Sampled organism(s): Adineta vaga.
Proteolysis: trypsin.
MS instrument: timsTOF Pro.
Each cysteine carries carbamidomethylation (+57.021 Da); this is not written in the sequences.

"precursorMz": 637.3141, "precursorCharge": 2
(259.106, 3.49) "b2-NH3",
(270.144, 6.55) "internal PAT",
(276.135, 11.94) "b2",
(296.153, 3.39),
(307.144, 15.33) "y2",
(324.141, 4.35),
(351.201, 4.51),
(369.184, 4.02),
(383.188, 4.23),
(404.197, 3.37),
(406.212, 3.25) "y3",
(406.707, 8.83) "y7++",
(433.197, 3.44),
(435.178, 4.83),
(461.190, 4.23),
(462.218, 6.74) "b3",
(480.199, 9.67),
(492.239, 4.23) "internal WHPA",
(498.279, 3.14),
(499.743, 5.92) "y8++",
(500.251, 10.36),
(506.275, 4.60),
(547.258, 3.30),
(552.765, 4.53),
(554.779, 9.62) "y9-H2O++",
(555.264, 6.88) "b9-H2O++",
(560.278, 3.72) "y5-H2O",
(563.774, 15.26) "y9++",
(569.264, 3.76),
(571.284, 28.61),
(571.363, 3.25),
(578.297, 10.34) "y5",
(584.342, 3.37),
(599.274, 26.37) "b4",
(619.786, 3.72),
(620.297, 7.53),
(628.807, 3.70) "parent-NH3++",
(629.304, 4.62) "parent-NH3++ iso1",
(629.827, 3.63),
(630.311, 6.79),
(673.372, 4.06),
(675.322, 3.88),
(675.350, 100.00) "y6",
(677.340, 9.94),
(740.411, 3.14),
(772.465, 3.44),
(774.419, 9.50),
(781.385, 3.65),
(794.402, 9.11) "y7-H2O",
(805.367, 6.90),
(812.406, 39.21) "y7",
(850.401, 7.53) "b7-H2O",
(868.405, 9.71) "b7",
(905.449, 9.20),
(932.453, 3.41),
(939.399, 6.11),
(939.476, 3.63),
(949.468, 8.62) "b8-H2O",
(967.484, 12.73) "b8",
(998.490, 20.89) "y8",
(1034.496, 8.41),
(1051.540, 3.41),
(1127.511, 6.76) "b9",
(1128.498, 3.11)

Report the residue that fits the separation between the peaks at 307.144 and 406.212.
It works out to 99.068, which fits valine (V) (residue mass 99.068).

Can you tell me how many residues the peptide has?
A total of 10 residues.

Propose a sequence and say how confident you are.
FQWHPATVCK (very strong, 99%)

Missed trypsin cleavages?
No missed sites.

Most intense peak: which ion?
m/z 675.350 is assigned as y6, that is, the last 6 residues (PATVCK), charge 1+.